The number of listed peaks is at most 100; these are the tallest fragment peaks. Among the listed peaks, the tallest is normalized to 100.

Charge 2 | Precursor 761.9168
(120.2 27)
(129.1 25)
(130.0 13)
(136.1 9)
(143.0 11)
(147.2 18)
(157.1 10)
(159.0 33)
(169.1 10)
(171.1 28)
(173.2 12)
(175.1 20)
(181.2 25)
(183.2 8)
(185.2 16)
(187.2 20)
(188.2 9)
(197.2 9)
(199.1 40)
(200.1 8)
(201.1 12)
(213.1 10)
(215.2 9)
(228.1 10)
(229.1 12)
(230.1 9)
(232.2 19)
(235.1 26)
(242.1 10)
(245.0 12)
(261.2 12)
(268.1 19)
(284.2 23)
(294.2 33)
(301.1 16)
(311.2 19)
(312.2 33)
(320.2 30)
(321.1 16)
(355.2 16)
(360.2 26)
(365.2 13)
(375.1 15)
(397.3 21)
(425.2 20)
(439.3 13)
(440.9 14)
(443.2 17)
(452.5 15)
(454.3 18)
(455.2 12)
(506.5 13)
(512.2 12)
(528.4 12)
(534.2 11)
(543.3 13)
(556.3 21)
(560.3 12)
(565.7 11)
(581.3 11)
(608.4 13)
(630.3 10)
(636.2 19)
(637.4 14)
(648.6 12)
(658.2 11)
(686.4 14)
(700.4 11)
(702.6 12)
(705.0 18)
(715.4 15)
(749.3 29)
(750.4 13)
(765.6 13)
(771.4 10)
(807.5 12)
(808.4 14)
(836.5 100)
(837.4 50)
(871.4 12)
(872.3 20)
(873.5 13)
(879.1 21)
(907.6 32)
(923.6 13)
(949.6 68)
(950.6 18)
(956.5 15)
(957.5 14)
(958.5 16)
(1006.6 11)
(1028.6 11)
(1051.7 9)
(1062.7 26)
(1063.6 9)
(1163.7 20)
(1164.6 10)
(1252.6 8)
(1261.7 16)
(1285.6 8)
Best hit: DFPTLISLYLQGR, almost certain, 99%
PTMs: none
Chemical formula: C71H111N17O20
Error: -0.1 ppm
Intensity explained: 26%
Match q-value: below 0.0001
Taxon: Mycolicibacterium smegmatis
Precursor neutral mass: 1521.819 Da
Labelled peaks: 175.1 = y1, 232.2 = y2, 836.5 = y7, 949.6 = y8, 1062.7 = y9, 215.2 = y2-NH3, 443.2 = b4-H2O, 556.3 = b5-H2O, 235.1 = a2, 360.2 = y3 or b3, 1163.7 = y10 or b10, 120.2 = immonium F, 136.1 = immonium Y, 837.4 = y7 isotope, 950.6 = y8 isotope, 1063.6 = y9 isotope

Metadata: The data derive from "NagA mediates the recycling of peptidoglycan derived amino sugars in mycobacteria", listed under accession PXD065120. Sampled organism(s): Mycolicibacterium smegmatis. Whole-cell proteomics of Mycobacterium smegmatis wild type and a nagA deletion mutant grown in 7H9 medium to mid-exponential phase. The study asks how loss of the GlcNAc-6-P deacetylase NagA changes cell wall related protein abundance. Sample conditions: material: whole cells; medium: Middlebrook 7H9; time: mid-exponential phase (OD600 0.8); genotype: wild type. The sample was digested using trypsin. What were the spectra measured on? Orbitrap Fusion. Expect fragment mass errors of up to 0.5 m/z.